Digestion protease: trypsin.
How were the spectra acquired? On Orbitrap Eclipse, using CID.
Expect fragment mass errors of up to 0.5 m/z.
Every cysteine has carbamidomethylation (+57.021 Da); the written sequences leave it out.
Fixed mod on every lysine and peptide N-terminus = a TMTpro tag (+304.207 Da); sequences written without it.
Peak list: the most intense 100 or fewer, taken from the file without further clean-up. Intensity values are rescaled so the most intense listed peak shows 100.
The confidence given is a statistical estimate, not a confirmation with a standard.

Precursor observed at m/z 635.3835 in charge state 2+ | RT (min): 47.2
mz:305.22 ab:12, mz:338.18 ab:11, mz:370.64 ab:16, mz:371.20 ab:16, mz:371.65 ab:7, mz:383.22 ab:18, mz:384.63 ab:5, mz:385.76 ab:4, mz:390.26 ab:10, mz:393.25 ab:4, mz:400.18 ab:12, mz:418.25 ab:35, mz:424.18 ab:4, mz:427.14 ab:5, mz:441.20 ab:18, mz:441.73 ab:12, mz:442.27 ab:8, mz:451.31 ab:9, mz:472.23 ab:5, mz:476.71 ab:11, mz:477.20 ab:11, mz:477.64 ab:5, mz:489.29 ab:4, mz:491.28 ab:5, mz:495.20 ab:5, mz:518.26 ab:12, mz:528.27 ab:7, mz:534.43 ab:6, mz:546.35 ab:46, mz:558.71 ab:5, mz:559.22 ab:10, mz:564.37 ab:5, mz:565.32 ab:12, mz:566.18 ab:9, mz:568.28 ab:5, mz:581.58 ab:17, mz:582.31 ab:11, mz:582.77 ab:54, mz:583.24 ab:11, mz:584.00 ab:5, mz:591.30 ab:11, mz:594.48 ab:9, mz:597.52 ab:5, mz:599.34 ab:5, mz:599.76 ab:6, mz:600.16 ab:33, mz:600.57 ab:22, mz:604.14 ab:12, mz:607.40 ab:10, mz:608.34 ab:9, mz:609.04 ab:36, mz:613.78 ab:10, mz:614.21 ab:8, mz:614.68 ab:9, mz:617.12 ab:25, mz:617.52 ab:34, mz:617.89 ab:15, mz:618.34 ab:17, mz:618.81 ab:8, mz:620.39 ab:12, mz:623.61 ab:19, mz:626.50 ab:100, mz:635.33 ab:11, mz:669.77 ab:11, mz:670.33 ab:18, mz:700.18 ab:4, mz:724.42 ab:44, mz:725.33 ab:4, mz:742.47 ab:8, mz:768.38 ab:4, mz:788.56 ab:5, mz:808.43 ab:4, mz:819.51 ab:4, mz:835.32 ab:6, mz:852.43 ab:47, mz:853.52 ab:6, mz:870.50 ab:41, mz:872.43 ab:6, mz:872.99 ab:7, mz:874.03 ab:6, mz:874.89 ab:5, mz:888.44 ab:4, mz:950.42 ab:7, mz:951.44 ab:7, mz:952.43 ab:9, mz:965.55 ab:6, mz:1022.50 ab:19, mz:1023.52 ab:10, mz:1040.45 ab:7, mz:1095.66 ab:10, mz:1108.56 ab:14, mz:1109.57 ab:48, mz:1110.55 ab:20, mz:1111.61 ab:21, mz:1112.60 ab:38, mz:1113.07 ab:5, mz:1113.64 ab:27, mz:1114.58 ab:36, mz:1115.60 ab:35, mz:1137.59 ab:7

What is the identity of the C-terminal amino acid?
Residue: arginine (R).

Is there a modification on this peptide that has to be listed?
No, none.

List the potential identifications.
{"IQPVQPQR": "good"}

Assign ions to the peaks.
383.22 (y3-NH3), 390.26 (a1), 400.18 (y3), 418.25 (b1), 518.26 (a2), 546.35 (b2), 626.50 (prec-H2O(2+)), 724.42 (y6), 742.47 (b4), 835.32 (y7-NH3), 852.43 (y7), 870.50 (b5), 1095.66 (b7)

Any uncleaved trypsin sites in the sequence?
There are none.